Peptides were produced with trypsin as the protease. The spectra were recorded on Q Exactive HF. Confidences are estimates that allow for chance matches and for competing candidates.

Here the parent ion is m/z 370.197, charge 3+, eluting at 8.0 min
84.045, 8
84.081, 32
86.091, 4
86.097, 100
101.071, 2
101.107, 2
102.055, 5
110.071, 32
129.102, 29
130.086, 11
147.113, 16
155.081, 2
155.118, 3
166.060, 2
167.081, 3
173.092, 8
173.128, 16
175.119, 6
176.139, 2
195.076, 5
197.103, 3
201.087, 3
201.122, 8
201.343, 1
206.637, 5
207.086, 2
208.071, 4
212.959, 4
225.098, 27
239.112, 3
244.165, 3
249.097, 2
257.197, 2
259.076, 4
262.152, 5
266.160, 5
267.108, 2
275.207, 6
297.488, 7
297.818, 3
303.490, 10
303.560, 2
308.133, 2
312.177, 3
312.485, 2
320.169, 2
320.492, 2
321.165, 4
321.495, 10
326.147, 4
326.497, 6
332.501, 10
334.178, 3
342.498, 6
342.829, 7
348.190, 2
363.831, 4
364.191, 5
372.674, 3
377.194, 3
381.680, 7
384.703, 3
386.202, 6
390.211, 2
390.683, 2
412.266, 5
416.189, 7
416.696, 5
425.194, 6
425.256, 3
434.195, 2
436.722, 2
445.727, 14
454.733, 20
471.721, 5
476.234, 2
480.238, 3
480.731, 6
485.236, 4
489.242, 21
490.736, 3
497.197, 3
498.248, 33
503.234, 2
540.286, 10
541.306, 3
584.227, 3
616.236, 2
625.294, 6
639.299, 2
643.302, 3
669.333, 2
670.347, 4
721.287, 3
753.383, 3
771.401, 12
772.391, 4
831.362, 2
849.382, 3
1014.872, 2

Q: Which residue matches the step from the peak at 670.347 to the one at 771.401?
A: The gap equals 101.054 and corresponds to threonine (T), which has a residue mass of 101.048.

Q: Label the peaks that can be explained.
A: {"imm(E-H2O)": 84.045, "imm(K-NH3)": 84.081, "imm(L/I)": 86.097, "imm(K)": 101.107, "imm(E)": 102.055, "imm(H)": 110.071, "y1-H2O": 129.102, "y1-NH3": 130.086, "y1": 147.113, "a2": 173.128, "int. SH-CO": 197.103, "b2": 201.122, "y3++": 206.637, "int. SH-H2O": 207.086, "int. SH": 225.098, "int. HT": 239.112, "int. EH-H2O": 249.097, "y2-H2O": 257.197, "y4-H2O++": 262.152, "int. HK": 266.160, "int. EH": 267.108, "y2": 275.207, "y7+++": 303.490, "int. SHT-H2O": 308.133, "b3-H2O": 320.169, "int. SHT": 326.147, "y8+++": 332.501, "precursor-H2O+++": 364.191, "y6-H2O++": 377.194, "y6++": 386.202, "y3": 412.266, "y7-H2O++": 445.727, "y7++": 454.733, "y8-H2O++": 489.242, "int. HTEE": 497.197, "y8++": 498.248, "y4": 541.306, "y5": 670.347, "y6-H2O": 753.383, "y6": 771.401}

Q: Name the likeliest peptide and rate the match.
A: LSHTEEHKK, probability 99%